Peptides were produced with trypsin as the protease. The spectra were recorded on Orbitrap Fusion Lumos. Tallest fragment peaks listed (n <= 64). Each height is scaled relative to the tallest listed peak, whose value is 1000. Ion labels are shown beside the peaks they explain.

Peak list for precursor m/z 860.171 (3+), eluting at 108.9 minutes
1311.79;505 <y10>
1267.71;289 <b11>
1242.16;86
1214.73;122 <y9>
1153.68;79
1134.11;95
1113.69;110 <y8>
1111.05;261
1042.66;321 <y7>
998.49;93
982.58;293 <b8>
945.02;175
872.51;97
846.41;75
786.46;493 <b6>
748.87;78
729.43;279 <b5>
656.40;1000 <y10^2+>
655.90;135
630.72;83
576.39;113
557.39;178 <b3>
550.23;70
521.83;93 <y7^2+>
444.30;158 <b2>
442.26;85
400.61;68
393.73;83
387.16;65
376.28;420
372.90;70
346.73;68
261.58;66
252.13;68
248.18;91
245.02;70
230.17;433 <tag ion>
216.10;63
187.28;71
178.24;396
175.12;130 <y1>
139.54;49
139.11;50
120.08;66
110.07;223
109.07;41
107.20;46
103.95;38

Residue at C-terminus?
R, arginine.

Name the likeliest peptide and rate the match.
[+229.1629]-TLLGDGPVVADPTAPNVK[+229.1629]VTR
Confidence: 99%

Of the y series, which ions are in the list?
y1, y7, y8, y9 and y10.